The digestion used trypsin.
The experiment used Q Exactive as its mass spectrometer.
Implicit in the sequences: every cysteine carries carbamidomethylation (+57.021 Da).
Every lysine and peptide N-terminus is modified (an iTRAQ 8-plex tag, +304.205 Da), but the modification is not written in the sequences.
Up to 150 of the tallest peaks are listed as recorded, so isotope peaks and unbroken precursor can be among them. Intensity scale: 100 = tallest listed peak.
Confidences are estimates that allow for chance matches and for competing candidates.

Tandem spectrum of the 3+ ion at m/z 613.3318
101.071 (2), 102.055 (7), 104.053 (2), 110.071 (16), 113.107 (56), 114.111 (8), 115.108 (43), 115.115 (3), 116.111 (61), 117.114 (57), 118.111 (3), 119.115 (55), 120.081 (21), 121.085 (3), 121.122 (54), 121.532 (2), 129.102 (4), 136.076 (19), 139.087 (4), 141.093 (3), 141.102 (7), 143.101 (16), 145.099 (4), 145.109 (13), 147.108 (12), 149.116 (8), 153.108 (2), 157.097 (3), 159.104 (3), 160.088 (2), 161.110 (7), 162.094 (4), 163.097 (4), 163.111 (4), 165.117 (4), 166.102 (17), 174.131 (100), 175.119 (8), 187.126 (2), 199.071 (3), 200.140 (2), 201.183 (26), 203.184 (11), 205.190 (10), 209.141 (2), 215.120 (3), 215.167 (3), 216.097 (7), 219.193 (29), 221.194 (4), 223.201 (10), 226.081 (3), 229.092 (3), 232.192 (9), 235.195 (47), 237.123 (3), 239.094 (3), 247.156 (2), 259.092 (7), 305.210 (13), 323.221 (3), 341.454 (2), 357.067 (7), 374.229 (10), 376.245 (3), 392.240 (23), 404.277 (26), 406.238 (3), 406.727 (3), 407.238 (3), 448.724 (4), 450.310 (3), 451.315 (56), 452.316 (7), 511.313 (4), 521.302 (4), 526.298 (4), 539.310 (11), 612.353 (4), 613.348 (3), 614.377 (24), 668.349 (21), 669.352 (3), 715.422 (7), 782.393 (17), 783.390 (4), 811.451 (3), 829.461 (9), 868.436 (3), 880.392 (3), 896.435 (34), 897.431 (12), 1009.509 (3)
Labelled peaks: 451.315 [y(1) +K]; 715.422 [y(3) +TY]; 829.461 [y(4) +N]; 392.240 [b(1) +S]; 539.310 [b(2) +F]; 668.349 [b(3) +E]; 782.393 [b(4) +N]; 896.435 [b(5) +N]; 1009.509 [b(6) +L]; 811.451 [y(4)-18]; 406.238 [y(4)-18^2]; 406.727 [y(4)-17^2]; 521.302 [b(2)-18]; 511.313 [a(2)]; 868.436 [a(5)]; 102.055 [Imm-E]; 136.076 [Imm-Y]; 305.210 [cleaved tag]; 113.107 [reporter]; 114.111 [reporter]; 115.108 [reporter]; 115.115 [reporter]; 116.111 [reporter]; 117.114 [reporter]; 118.111 [reporter]; 119.115 [reporter]; 121.122 [reporter]; 452.316 [y(1) isotope]; 669.352 [b(3) isotope]; 783.390 [b(4) isotope]; 897.431 [b(5) isotope]
Likeliest peptide: SFENNLNTYK
Estimated confidence: 99%
Modifications: only the fixed ones; Elemental formula: C68[13C]14H128N20[15N]2O25; Cleavages seen: 8 of 9; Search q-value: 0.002; Organism: Ctenopharyngodon idella; Neutral mass: 1836.974 Da; Order not fixed by the main ion series: T8-Y9